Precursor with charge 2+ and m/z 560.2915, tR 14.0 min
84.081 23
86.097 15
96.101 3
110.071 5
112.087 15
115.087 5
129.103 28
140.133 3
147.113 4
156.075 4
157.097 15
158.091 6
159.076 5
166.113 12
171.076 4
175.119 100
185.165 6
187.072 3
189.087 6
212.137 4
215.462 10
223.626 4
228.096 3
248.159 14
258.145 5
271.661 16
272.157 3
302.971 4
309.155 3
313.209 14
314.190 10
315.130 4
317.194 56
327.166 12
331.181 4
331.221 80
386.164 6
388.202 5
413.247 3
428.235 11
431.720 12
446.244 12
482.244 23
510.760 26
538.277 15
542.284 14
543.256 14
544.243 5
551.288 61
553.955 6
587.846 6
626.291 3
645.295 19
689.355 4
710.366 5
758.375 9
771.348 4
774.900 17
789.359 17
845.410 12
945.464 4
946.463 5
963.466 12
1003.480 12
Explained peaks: 175.12 y(1) +R, 331.22 y(2) +R, 446.24 y(3) +D, 388.20 y(6)++ +LTD, 431.72 y(7)++ +S, 482.24 y(8)++ +T, 510.76 y(9)++ +G, 157.10 b(2) +VG, 258.15 b(3) +T, 789.36 b(8), 945.46 b(9) +R, 158.09 y(1)-NH3, 313.21 y(2)-H2O, 314.19 y(2)-NH3, 428.24 y(3)-H2O, 543.26 y(4)-H2O, 544.24 y(4)-NH3, 645.30 y(5)-NH3, 758.38 y(6)-NH3, 845.41 y(7)-NH3, 946.46 y(8)-NH3, 1003.48 y(9)-NH3, 327.17 b(4)-H2O, 771.35 b(8)-H2O, 129.10 a(2), 551.29 precursor-H2O++, 159.08 GT internal, 171.08 TS-H2O internal, 189.09 TS internal, 86.10 Imm-L/I, 112.09 Imm-R-NH3
Possible peptides:
* VGTSLTDDRR [99%]
Modified residues: none
Chemical formula: C44H78N16O18
Theoretical neutral mass: 1118.5680 Da
Mass error: +0.4 ppm
Intensity explained: 66%
Bond coverage: 7 of 9
Neutral mass: 1118.568 Da
Residues the ladder does not order: L5-D7

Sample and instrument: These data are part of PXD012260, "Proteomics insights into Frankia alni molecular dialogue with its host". Species of origin: Frankia alni ACN14a. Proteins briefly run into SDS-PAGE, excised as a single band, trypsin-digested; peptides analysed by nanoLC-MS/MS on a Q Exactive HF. Experimental condition: strain: ACN14a. Protein digestion was performed with trypsin.